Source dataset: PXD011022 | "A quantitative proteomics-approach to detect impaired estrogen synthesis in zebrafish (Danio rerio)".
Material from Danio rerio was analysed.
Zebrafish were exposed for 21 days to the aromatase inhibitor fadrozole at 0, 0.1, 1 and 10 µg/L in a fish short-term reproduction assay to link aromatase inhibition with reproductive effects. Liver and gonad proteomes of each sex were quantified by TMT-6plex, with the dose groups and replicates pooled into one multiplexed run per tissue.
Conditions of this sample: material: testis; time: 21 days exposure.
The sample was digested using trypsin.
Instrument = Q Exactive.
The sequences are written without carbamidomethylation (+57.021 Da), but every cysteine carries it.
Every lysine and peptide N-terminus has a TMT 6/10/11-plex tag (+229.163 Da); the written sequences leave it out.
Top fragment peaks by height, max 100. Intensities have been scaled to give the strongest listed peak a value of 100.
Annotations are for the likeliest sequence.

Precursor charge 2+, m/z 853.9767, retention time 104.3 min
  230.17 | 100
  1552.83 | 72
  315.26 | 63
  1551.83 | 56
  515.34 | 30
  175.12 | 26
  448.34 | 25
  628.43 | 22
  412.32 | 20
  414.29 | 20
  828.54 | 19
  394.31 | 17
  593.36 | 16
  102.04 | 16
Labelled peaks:
| m/z | ion |
|---|---|
| 175.12 | y1 |
| 414.29 | b2 |
| 515.34 | b3 |
| 628.43 | b4 |
| 828.54 | b6 |
| 315.26 | a1 |
| 230.17 | intact tag |
Best match: LATLVTMTQALCR
Estimated probability: 0.90
Close rivals: none found
Mods: only the fixed ones
Elemental formula: C70[13C]4H132N19[15N]O21S2
Monoisotopic mass: 1705.9422 Da
Error: -2.0 ppm
Intensity explained: 56%
Bond coverage: 5 of 12
Observed mass: 1705.939 Da
Order not shown by the fragments: L1-A2, V5-T6, M7-C12